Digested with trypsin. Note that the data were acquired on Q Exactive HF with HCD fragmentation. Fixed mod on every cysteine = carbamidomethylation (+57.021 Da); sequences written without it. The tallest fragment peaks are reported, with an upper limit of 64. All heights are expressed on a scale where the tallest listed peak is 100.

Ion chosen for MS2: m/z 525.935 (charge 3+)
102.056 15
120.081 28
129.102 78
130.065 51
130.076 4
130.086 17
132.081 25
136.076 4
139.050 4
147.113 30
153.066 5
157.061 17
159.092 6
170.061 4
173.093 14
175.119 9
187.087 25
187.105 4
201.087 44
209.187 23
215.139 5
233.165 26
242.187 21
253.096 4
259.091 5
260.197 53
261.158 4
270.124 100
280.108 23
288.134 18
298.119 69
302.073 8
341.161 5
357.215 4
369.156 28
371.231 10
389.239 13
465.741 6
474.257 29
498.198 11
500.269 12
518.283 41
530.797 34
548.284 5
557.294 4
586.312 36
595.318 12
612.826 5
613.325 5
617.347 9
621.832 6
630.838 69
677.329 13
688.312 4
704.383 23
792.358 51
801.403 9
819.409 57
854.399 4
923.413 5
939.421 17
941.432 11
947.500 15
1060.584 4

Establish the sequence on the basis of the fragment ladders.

Charge 3+ and m/z 525.935 put the neutral mass of the precursor at 1574.783 Da.

Beginning at water plus a proton (19.018), read the y ions from the C-terminus:
y1 147.113: +128.095 = K
y2 260.197: +113.084 = L/I
y3 389.239: +129.042 = E
y4 518.283: +129.044 = E
y5 617.347: +99.064 = V
y6 704.383: +87.036 = S
y7 819.409: +115.026 = D
y8 947.500: +128.091 = K
y9 1060.584: +113.084 = L/I
Subtracting the last y ion from MH+: 515.21 = a gap of unknown composition

These steps get as far as [gap 515.21]LKDSVEELK, leaving the gaps open. Each L may be isoleucine.

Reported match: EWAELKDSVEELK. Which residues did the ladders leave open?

515.21 = EWAE (calculated 515.202)
Total: 1574.783 Da calculated, 1574.783 Da from the precursor.

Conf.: firm
Peak annotations: y1-H2O = 129.102, y11 2+ = 630.838, b2-H2O = 298.119, y7 = 819.409, y2 = 260.197, int(AE) = 201.087, y4 = 518.283, y10-H2O 2+ = 586.312, y9 2+ = 530.797, y1 = 147.113, y8 2+ = 474.257, b3-H2O = 369.156, y6 = 704.383, y2-H2O = 242.187, a2 = 288.134, y1-NH3 = 130.086, a1 = 102.056, y8 = 947.500, int(AE-CO) = 173.093, y3 = 389.239, y10 2+ = 595.318, y4-H2O = 500.269, b8-H2O = 941.432, b4-H2O = 498.198, y3-H2O = 371.231, y7-H2O = 801.403, y5 = 617.347, y11-H2O 2+ = 621.832, W immonium = 159.092, y8-NH3 2+ = 465.741, int(EE) = 259.091, b7-H2O = 854.399, y9 = 1060.584, int(LKD) = 357.215
Likely interfering peptide: LFDEMLER (2+, m/z 526.76): y1 = 175.119, b2 = 261.158, y4 = 548.284, y5 = 677.329, y6 = 792.358, y7 = 939.421